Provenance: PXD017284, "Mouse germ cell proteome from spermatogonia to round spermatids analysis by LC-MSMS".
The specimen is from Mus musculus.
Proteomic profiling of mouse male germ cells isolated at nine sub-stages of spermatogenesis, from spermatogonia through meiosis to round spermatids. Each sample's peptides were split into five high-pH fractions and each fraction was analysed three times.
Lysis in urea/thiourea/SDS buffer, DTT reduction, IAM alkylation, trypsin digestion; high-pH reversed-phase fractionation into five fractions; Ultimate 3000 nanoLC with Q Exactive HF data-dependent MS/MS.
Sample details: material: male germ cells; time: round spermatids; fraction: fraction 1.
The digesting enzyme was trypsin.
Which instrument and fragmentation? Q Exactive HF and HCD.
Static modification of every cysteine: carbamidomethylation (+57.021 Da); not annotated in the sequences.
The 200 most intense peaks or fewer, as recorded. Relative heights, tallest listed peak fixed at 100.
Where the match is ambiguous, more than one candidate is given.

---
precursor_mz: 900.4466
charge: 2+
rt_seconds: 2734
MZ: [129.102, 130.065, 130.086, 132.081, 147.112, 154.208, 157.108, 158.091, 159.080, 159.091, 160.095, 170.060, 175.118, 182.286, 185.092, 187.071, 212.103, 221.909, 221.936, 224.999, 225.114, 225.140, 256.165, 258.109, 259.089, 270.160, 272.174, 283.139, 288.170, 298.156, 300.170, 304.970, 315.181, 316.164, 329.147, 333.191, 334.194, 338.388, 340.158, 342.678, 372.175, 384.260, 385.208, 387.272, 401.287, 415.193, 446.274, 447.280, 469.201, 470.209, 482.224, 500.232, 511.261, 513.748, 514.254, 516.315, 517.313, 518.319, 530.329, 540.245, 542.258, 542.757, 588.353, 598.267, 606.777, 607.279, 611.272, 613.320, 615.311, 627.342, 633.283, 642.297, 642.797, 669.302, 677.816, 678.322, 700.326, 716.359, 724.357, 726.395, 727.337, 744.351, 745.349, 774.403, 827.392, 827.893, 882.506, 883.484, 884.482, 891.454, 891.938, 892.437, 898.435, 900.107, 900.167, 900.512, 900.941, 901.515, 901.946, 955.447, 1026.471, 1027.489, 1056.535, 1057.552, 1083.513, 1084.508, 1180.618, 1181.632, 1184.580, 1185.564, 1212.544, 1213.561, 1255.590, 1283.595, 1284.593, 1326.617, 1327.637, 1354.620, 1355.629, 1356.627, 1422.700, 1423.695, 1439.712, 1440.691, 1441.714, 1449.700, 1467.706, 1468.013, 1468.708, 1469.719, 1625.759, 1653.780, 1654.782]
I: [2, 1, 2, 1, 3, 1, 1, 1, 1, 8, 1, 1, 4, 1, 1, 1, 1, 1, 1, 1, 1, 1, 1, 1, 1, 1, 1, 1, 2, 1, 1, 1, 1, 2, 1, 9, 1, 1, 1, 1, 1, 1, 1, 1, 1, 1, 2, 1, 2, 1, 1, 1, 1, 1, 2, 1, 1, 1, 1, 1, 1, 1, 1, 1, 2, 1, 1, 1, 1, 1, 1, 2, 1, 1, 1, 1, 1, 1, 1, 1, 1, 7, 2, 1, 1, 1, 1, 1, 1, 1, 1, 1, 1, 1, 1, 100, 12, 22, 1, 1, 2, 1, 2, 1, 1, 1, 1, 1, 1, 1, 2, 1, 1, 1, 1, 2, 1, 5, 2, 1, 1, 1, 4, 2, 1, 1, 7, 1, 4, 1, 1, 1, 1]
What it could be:
1. REEVTEPGGAGEAALWK, 99%
Mods: none | Formula: C78H122N22O27 | Theoretical neutral mass: 1798.8850 Da | Error: -3.5 ppm | Share of listed intensity explained: 37% | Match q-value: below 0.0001 | From protein: Tudor and KH domain-containing protein (Tdrkh, Q80VL1) | Taxon: Mus musculus
Assigned peaks: y1-H2O (129.102) | y1-NH3 (130.086) | y1 (147.112) | Imm-W (159.091) | Imm-W iso1 (160.095) | GE internal (187.071) | PGG internal (212.103) | AAL internal (256.165) | AGE internal (258.109) | LW-CO internal (272.174) | PGGA internal (283.139) | LW internal (300.170) | y2-H2O (315.181) | y2-NH3 (316.164) | AGEA internal (329.147) | y2 (333.191) | y2 iso1 (334.194) | PGGAG internal (340.158) | EAAL internal (385.208) | b3 (415.193) | y3 (446.274) | y3 iso1 (447.280) | PGGAGE internal (469.201) | b10++ (513.748) | b4 (514.254) | y4 (517.313) | y4 iso1 (518.319) | b11++ (542.258) | b11++ iso1 (542.757) | y5 (588.353) | b12-NH3++ (598.267) | b12++ (606.777) | b12++ iso1 (607.279) | b5 (615.311) | b13-H2O++ (633.283) | b13++ (642.297) | b13++ iso1 (642.797) | b14-NH3++ (669.302) | b14++ (677.816) | b14++ iso1 (678.322) | a6 (716.359) | b6-NH3 (727.337) | b6 (744.351) | b6 iso1 (745.349) | y7 (774.403) | b16++ (827.392) | b16++ iso1 (827.893) | prec-H2O++ (891.454) | prec-NH3++ (891.938) | prec-NH3++ iso1 (892.437) | b8 (898.435) | b9 (955.447) | b10 (1026.471) | y11 (1056.535) | b11 (1083.513) | b11 iso1 (1084.508) | b12 (1212.544) | a13 (1255.590) | b13 (1283.595) | b13 iso1 (1284.593) | b14 (1354.620) | b14 iso1 (1355.629) | b14 iso2 (1356.627) | a15 (1439.712) | b15-H2O (1449.700) | b15 (1467.706) | b15 iso1 (1468.708) | b15 iso2 (1469.719) | y16-H2O (1625.759) | b16 (1653.780) | b16 iso1 (1654.782)